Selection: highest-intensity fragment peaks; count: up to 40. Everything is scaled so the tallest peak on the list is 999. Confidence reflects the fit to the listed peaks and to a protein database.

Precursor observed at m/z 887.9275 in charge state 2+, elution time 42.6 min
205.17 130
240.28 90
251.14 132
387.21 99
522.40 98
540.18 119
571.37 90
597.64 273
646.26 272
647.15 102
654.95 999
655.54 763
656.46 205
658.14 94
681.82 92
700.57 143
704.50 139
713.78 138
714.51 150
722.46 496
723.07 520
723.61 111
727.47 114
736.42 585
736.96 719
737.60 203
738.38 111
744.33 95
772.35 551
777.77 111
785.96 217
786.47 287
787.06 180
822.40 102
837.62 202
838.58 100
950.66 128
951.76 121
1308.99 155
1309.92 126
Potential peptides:
- KEEAIEHLGADDYVVS	high
Formula: C77H119N19O29 | Theoretical neutral mass: 1773.8421 Da | Precursor mass error: -0.9 ppm | Bonds covered: 9 of 15 | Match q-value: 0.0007 | Observed mass: 1773.840 Da | Residues the ladder does not order: K1-I5, G9-A10, V15-S16
Interpreted peaks:
y2	205.17
b5	571.37
b6	700.57
b7	837.62
b8	950.66
b10^2	540.18
b11^2	597.64
b12^2	654.95
b13^2	736.42
b2-18	240.28
b7 M+1	838.58

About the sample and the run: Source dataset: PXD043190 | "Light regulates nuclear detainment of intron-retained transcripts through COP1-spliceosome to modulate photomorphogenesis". Sample from Arabidopsis thaliana. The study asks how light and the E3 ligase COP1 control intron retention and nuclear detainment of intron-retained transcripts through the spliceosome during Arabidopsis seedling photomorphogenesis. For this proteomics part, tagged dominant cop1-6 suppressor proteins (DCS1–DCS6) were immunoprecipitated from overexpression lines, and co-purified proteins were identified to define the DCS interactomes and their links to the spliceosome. Experimental condition: genotype: DCS4 overexpression (Flag tag); treatment: immunoprecipitation bait DCS4 (Flag tag). The enzyme used for digestion was trypsin. Measured on Orbitrap Fusion (HCD). Expect fragment mass errors of up to 0.5 m/z.